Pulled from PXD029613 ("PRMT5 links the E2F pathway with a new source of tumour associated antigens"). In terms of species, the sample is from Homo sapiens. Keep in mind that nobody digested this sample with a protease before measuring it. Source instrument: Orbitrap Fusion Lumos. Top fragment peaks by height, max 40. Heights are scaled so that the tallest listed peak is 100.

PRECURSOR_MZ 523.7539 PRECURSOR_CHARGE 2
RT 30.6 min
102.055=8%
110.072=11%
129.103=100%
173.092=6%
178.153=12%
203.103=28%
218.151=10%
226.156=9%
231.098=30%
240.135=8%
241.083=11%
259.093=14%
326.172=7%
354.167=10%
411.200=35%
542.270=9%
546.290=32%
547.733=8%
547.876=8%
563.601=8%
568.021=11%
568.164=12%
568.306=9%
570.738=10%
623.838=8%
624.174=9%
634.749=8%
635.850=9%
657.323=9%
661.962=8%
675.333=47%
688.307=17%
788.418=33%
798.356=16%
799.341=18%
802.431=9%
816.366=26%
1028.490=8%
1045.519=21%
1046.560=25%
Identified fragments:
m/z 218.15: y2
m/z 546.29: y5
m/z 675.33: y6
m/z 788.42: y7
m/z 259.09: b2
m/z 657.32: y6-H2O
m/z 241.08: b2-H2O
m/z 354.17: b3-H2O
m/z 102.06: a1
m/z 231.10: a2
Call: EEIEAQEKA (98%)
Matched intensity: 30% | Bonds covered: 4 of 8 | Species: Homo sapiens | Neutral mass: 1045.493 Da | Stretches of unproven order: A5-E7, K8-A9